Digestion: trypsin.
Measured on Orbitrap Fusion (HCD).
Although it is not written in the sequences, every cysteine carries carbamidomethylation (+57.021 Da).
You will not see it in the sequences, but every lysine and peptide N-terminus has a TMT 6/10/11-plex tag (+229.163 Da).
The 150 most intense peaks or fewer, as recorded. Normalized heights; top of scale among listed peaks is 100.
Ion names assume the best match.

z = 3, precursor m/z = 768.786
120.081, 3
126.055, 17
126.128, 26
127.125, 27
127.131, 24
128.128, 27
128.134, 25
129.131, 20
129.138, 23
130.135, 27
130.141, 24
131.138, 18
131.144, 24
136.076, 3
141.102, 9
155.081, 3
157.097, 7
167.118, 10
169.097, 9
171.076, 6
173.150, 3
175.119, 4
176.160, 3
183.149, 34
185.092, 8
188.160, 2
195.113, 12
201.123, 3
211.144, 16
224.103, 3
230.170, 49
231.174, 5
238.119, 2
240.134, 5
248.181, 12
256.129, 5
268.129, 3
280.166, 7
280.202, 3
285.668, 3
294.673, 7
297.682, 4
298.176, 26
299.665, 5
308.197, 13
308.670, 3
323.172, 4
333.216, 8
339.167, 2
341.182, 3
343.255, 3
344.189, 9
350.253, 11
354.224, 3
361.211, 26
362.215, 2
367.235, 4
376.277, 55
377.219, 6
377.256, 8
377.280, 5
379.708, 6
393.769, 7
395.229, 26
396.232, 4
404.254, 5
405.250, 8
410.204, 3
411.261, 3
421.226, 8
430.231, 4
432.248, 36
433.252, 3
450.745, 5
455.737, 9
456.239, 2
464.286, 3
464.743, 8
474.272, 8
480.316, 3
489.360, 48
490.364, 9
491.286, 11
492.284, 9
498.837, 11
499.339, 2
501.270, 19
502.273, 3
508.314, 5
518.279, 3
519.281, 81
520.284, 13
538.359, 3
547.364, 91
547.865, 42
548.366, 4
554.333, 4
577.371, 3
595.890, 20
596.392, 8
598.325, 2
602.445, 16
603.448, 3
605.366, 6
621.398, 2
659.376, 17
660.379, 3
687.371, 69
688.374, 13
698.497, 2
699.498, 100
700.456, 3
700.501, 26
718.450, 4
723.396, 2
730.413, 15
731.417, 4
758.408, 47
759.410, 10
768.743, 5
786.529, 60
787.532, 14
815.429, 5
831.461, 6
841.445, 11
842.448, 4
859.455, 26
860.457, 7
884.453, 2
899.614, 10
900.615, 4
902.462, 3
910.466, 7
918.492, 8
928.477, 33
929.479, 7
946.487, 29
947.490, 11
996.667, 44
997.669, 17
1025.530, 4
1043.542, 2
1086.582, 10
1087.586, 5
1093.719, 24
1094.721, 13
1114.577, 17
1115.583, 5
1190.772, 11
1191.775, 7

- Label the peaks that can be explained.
  y1 = 376.277; y2 = 489.360; y3 = 602.445; y4 = 699.498; y4++ = 350.253; y5 = 786.529; y5++ = 393.769; y6 = 899.614; y7 = 996.667; y7++ = 498.837; y8 = 1093.719; y8++ = 547.364; y9 = 1190.772; y9++ = 595.890; b1 = 361.211; b2 = 432.248; b3 = 519.281; b5 = 687.371; b6 = 758.408; b7 = 859.455; b8 = 946.487; b9 = 1043.542; b10 = 1114.577; y8-H2O++ = 538.359; b3-H2O = 501.270; b4-H2O = 598.325; b7-H2O = 841.445; b8-H2O = 928.477; b9-H2O = 1025.530; a1 = 333.216; a2 = 404.254; a3 = 491.286; a5 = 659.376; a6 = 730.413; a7 = 831.461; a8 = 918.492; a10 = 1086.582; internal-PA-CO = 141.102; internal-SP-CO = 157.097; internal-PP-CO = 167.118; internal-PA = 169.097; internal-PI-CO = 183.149; internal-SP = 185.092; internal-PP = 195.113; internal-IS = 201.123; internal-PI = 211.144; internal-ASP-H2O = 238.119; internal-PAA = 240.134; internal-ASP = 256.129; internal-PIS-H2O = 280.166; internal-PIS = 298.176; internal-PPI = 308.197; internal-PAAT = 341.182; internal-PPIS = 395.229; internal-PPPI = 405.250; internal-ISPI = 411.261; internal-PPPIS = 492.284; internal-PISPI = 508.314; internal-PPISPI = 605.366; internal-PISPII = 621.398; whole tag = 230.170; tag reporter = 126.128; tag reporter = 127.125; tag reporter = 127.131; tag reporter = 128.128; tag reporter = 128.134; tag reporter = 129.131; tag reporter = 129.138; tag reporter = 130.135; tag reporter = 130.141; tag reporter = 131.138; tag reporter = 131.144; whole tag M+1 = 231.174; b1 M+1 = 362.215; y1 M+1 = 377.280; internal-PPIS M+1 = 396.232; b2 M+1 = 433.252; y2 M+1 = 490.364; y7++ M+1 = 499.339; b3-H2O M+1 = 502.273; b3 M+1 = 520.284; y8++ M+1 = 547.865; y8++ M+2 = 548.366; y9++ M+1 = 596.392; y3 M+1 = 603.448; a5 M+1 = 660.379; b5 M+1 = 688.374; y4 M+1 = 700.501; a6 M+1 = 731.417; b6 M+1 = 759.410; y5 M+1 = 787.532; b7-H2O M+1 = 842.448; b7 M+1 = 860.457; y6 M+1 = 900.615; b8-H2O M+1 = 929.479; b8 M+1 = 947.490; y7 M+1 = 997.669; a10 M+1 = 1087.586; y8 M+1 = 1094.721; b10 M+1 = 1115.583; y9 M+1 = 1191.775

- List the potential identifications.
  MASPAATSPAPPPISPIIK (99%)

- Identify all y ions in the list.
  y1, y2, y3, y4, y5, y6, y7, y8 and y9.

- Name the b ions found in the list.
  b1, b2, b3, b5, b6, b7, b8, b9 and b10.

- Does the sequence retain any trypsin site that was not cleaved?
  Count: 0.